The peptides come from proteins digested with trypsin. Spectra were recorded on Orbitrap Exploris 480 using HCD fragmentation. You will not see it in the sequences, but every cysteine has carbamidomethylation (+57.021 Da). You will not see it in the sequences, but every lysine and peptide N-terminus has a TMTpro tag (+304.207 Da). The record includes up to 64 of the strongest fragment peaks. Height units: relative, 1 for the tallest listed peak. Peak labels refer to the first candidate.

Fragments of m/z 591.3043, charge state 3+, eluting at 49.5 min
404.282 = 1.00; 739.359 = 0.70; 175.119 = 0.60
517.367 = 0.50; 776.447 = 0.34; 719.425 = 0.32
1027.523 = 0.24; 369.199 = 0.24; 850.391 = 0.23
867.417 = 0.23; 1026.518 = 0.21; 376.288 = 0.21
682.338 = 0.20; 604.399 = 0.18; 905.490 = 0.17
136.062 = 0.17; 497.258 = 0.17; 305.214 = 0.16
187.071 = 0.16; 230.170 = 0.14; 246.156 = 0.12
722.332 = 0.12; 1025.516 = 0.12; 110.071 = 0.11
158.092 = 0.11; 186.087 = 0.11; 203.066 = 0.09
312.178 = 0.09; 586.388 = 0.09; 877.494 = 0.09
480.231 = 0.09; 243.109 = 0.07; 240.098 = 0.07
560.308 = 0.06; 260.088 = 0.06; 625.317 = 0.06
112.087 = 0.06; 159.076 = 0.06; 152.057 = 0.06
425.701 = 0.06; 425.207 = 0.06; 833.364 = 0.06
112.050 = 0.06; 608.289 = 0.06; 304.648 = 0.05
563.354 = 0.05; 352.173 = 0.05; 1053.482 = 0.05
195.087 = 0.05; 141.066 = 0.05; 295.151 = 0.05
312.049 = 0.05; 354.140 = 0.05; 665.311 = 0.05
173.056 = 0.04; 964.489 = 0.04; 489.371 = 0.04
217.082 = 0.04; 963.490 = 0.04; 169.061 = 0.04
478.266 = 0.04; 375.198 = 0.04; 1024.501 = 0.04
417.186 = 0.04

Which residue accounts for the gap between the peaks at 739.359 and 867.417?
The spacing of 128.058 matches glutamine (Q), whose residue mass is 128.059.

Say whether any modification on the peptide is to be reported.
No modification to report.

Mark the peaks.
175.119 (y1); 312.178 (y2); 369.199 (y3); 497.258 (y4); 625.317 (y5); 682.338 (y6); 739.359 (y7); 867.417 (y8); 1053.482 (y10); 404.282 (b1); 517.367 (b2); 604.399 (b3); 719.425 (b4); 776.447 (b5); 905.490 (b6); 158.092 (y1-NH3); 295.151 (y2-NH3); 352.173 (y3-NH3); 480.231 (y4-NH3); 608.289 (y5-NH3); 304.648 (y5-NH3^2); 665.311 (y6-NH3); 722.332 (y7-NH3); 850.391 (y8-NH3); 425.701 (y8-NH3^2); 586.388 (b3-H2O); 376.288 (a1); 489.371 (a2); 877.494 (a6); 159.076 (internal GE-CO); 169.061 (internal GE-H2O); 173.056 (internal DG); 186.087 (internal QG); 187.071 (internal GE); 195.087 (internal GH); 203.066 (internal SD); 243.109 (internal QGG); 260.088 (internal SDG); 110.071 (immonium H); 112.087 (immonium R-NH3); 305.214 (tag ion)

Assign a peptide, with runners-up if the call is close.
VISDGEQGGQQGHR - 0.99